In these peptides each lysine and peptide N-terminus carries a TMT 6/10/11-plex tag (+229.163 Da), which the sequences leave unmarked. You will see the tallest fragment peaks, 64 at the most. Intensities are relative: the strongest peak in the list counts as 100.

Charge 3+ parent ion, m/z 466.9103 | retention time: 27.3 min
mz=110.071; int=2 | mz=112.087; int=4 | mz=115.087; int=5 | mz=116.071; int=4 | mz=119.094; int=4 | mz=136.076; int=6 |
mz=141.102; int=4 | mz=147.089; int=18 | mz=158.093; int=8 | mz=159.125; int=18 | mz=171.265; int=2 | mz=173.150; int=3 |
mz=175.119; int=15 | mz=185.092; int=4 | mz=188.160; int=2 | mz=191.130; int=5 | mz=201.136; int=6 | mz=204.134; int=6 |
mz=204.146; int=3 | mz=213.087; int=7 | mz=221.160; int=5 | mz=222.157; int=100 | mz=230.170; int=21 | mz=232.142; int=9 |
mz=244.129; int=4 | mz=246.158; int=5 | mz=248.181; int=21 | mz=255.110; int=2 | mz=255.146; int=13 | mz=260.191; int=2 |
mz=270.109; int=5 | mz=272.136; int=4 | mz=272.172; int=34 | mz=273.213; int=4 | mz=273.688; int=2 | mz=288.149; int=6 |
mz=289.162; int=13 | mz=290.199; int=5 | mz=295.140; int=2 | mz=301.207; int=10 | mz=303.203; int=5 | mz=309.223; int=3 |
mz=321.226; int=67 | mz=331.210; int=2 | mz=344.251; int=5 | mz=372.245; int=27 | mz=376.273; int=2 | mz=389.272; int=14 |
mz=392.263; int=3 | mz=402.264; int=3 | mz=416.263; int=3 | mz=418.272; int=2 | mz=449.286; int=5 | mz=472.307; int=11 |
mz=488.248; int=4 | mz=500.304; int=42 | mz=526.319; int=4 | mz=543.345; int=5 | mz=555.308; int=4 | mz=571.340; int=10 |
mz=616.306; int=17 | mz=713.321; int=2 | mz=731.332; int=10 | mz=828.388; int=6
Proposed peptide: AAQAPDGASEPR (confident, 99%)
Formula: C55[13C]4H96N17[15N]O21; Calculated monoisotopic mass: 1397.7102 Da; Matched intensity: 39%; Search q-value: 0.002; Protein match: Breakpoint cluster region protein (BCR, P11274); Organism: Homo sapiens; Neutral mass: 1397.709 Da; Stretches of unproven order: G7-A8, S9-E10
Fragment annotation:
112.09 → imm R-NH3
158.09 → y1-NH3
175.12 → y1
230.17 → whole tag
255.15 → y2-NH3
270.11 → int. PDG
272.17 → y2
273.21 → a1
301.21 → b1
344.25 → a2
372.25 → b2
472.31 → a3
488.25 → y4
500.30 → b3
543.35 → a4
571.34 → b4
616.31 → y6
713.32 → y7-H2O
731.33 → y7
828.39 → y8

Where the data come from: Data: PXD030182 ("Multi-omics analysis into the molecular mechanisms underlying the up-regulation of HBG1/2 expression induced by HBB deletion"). Source species: Homo sapiens. Conditions of this sample: strain: HUDEP2; material: cells; mixed conditions: wild type and HBB knockout. Proteolysis was carried out with trypsin. Spectra from LTQ Orbitrap, fragmentation method HCD.